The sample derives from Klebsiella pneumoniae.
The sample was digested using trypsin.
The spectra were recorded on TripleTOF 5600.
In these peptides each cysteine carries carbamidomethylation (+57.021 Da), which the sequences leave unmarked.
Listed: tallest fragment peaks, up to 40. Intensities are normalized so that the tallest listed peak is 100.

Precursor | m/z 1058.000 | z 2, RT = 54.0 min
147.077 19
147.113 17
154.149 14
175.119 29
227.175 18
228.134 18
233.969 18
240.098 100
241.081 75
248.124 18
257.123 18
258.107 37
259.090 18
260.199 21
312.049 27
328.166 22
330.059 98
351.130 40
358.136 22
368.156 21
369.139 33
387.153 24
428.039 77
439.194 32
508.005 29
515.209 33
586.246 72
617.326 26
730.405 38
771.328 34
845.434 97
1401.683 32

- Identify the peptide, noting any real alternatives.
  (ac)-SEQQAQGADEAIDLNNELK
Estimated confidence: 99%
Close rivals: -

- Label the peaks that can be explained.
  240.098 → int EQ-18
845.434 → y7
241.081 → b2-18
586.246 → b5
730.405 → y6
258.107 → int EQ
771.328 → b7
369.139 → b3-18
515.209 → b4
1401.683 → y13
617.326 → y5
387.153 → b3
358.136 → int NNE
260.199 → y2
259.090 → b2
257.123 → int QQ
228.134 → int LN
147.113 → y1

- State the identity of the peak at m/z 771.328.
  Ion: b7. m/z: 771.328. Corresponds to the first 7 residues (SEQQAQG), charge 1+.

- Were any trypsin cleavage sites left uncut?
  None present.

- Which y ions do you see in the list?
  y1, y2, y5, y6, y7 and y13.